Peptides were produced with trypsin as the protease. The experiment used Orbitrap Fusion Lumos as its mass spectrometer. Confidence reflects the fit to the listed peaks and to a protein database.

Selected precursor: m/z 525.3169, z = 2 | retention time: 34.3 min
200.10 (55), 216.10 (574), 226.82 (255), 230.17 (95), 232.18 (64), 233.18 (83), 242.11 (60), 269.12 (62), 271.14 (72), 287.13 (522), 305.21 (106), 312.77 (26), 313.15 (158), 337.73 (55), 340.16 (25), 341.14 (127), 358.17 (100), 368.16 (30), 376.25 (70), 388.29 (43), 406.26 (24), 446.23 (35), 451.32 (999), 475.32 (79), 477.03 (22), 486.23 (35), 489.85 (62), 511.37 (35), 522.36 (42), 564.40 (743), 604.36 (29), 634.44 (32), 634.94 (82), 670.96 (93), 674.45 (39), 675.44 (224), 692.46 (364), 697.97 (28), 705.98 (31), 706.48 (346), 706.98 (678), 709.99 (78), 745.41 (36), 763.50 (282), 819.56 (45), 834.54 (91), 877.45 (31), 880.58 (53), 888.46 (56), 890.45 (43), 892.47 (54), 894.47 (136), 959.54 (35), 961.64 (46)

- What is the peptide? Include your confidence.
  * TNAAQLK(tmtpro) 0.98

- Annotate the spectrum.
  451.32 -> y1 | 564.40 -> y2 | 216.10 -> b2 | 287.13 -> b3 | 692.46 -> y3 | 763.50 -> y4 | 675.44 -> y3-NH3 | 341.14 -> b4-NH3 | 305.21 -> tag ion | 358.17 -> b4 | 834.54 -> y5 | 271.14 -> internal-AAQ | 269.12 -> b3-H2O | 200.10 -> internal-AQ | 674.45 -> y3-H2O | 486.23 -> b5 | 340.16 -> b4-H2O

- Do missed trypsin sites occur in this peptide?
  No.